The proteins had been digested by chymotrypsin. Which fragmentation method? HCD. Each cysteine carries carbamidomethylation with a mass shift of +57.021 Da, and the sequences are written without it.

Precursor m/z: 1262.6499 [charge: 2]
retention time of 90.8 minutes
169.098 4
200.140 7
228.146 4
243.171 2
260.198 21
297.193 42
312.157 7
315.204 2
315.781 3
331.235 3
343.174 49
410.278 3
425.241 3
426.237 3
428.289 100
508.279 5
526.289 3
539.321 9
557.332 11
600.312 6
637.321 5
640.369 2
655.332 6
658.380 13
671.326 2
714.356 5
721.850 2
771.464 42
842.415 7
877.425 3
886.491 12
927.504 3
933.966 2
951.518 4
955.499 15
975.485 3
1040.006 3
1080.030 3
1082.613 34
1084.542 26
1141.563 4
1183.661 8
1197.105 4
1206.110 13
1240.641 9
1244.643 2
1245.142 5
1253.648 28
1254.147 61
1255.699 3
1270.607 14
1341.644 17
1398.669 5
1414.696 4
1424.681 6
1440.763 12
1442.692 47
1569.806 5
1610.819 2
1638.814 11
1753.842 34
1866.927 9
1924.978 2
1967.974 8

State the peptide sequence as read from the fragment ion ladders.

The 2+ precursor at m/z 1262.6499 corresponds to a neutral mass of 2523.285 Da.

Here is the y series, read from the C-terminus and starting from water plus a proton (19.018):
y2 260.198: +241.180 = a gap that could be K + L/I
y3 331.235: +71.037 = A
y4 428.289: +97.054 = P
y5 557.332: +129.043 = E
y6 658.380: +101.048 = T
y7 771.464: +113.084 = L/I
y8 886.491: +115.027 = a mass that would fit D
y10 1082.613: +196.122 = a gap that could be P + V
y11 1183.661: +101.048 = T
y ion 1440.763: +257.102 = a gap that could be A + W, or C(+57.02) + P, or E + Q
y ion 1569.806: +129.043 = E
y ion 1924.978: +355.172 = unidentified residues
Last y ion to MH+: 599.31 = unidentified residues

The b ladder begins at 1.007 (a proton) and is read from the N-terminus:
b2 228.146: +227.139 = a gap that could be A + R, or L/I + N, or Q + V
b3 343.174: +115.028 = D
b ion 600.312: +257.138 = a gap that could be E + K, or R + T
b ion 714.356: +114.044 = N
b ion 842.415: +128.059 = Q
b ion 955.499: +113.084 = L/I
b ion 1084.542: +129.043 = E
b ion 1141.563: +57.021 = G
b ion 1270.607: +129.044 = E
b ion 1341.644: +71.037 = A
b ion 1442.692: +101.048 = T
b ion 1638.814: +196.122 = a gap that could be P + V
b ion 1753.842: +115.028 = a mass that would fit D
b ion 1866.927: +113.085 = L/I
b ion 1967.974: +101.047 = T

Combined: (227.139 Da)D(257.138 Da)NQLEGEAT(196.122 Da)(115.028 Da)LTEPA(241.180 Da). These steps give only the mass of each gap. Each L may be isoleucine.

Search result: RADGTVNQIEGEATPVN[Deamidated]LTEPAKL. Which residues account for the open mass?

The gap of 227.139 is RA, calculated 227.138.
The gap of 257.138 is GTV, calculated 257.138.
The gap of 196.122 is PV, calculated 196.121.
The gap of 115.028 is N[Deamidated], calculated 115.027.
The gap of 241.180 is KL, calculated 241.179.
The whole peptide comes to 2523.282 Da, against 2523.285 measured.

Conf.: very strong, 99%
Assigned peaks:
PA internal	169.098
AK internal	200.140
b2	228.146
y2-NH3	243.171
y2	260.198
PAK internal	297.193
PVN[Deamidated] internal	312.157
y3	331.235
b3	343.174
y4-H2O	410.278
PVN[Deamidated]L internal	425.241
EPAK internal	426.237
y4	428.289
PVN[Deamidated]LT internal	526.289
y5-H2O	539.321
y5	557.332
b6	600.312
y6-H2O	640.369
PVN[Deamidated]LTE internal	655.332
y6	658.380
b13²⁺	671.326
b7	714.356
b14²⁺	721.850
y7	771.464
b8	842.415
b17²⁺	877.425
y8	886.491
a9	927.504
b18²⁺	933.966
b9	955.499
b19-H2O²⁺	975.485
b20-H2O²⁺	1040.006
y10	1082.613
b10	1084.542
b11	1141.563
y11	1183.661
b23²⁺	1197.105
prec-H2O²⁺	1253.648
prec-NH3²⁺	1254.147
b12	1270.607
b13	1341.644
a14	1414.696
b14-H2O	1424.681
y14	1440.763
b14	1442.692
y15	1569.806
a16	1610.819
b16	1638.814
b17	1753.842
b18	1866.927
y18	1924.978
b19	1967.974